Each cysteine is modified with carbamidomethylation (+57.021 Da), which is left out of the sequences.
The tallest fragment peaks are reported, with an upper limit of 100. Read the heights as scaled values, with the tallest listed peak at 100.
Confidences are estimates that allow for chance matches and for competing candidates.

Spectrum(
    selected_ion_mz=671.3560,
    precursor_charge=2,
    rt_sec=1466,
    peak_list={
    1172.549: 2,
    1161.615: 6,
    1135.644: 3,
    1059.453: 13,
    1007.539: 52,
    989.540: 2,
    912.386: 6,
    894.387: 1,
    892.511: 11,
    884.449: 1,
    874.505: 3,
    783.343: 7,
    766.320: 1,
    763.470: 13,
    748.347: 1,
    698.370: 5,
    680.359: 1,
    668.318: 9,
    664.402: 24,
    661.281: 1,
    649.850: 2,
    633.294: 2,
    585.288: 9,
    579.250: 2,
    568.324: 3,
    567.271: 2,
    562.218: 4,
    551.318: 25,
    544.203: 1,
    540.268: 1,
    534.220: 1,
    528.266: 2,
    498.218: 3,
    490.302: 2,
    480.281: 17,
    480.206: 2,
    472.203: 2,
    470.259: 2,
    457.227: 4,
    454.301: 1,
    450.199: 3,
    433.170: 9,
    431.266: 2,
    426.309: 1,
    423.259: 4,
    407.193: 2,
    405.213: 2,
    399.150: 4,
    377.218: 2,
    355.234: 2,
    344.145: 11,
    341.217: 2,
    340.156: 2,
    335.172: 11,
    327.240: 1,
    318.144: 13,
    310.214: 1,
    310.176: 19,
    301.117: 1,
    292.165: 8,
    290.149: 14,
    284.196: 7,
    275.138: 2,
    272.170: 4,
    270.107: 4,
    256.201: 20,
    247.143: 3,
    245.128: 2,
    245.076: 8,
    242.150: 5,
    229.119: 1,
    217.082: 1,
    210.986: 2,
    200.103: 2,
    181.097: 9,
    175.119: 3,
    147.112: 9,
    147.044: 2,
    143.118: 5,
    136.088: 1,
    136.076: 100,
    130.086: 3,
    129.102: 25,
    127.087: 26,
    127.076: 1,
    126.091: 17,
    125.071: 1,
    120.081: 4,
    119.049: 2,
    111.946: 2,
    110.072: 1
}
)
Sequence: YK[Carbamyl]DEVIAGLYK
Confidence: 0.90
Modifications: carbamylation on K2 | Elemental formula: C62H96N14O19 | Calculated monoisotopic mass: 1340.6976 Da | Matched intensity: 64% | Protein: Dihydrolipoyl dehydrogenase (pdhL, Q9S2Q6) | Protein positions: 114-124 | Taxon: Streptomyces coelicolor | Measured neutral mass: 1340.697 Da | Order taken from the database: Y1-K2
What each peak is:
* 129.10 = y1-H2O
* 130.09 = y1-NH3
* 136.08 = Imm-Y
* 147.11 = y1
* 217.08 = int. DE-CO
* 229.12 = int. EV
* 242.15 = int. IAG
* 245.08 = int. DE
* 284.20 = int. VIA
* 292.17 = y2-H2O
* 310.18 = y2
* 318.14 = b2-NH3
* 335.17 = b2
* 341.22 = int. VIAG
* 344.15 = int. DEV
* 355.23 = int. IAGL
* 405.21 = int. AGLY
* 423.26 = y3
* 433.17 = b3-NH3
* 450.20 = b3
* 457.23 = int. DEVI
* 480.28 = y4
* 551.32 = y5
* 562.22 = b4-NH3
* 661.28 = b5-NH3
* 664.40 = y6
* 763.47 = y7
* 874.51 = y8-H2O
* 892.51 = y8
* 1007.54 = y9
* 1161.62 = y10-NH3

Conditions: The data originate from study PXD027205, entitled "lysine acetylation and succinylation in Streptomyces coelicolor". The sample was obtained from Streptomyces coelicolor. Mycelium from TSB with 50 mM glucose was lysed in urea buffer with deacetylase inhibitors, TCA-precipitated and trypsin-digested. Acetyl- or succinyl-lysine peptides were enriched with antibody beads and run by nanoLC-MS/MS, data-dependent top 20, on a Q Exactive Orbitrap. Experimental condition: strain: M145; material: mycelium cells; medium: TSB with 50 mM glucose; time: log phase, 2 days. The peptides result from digestion with trypsin. Which instrument and fragmentation? Q Exactive HF-X and HCD.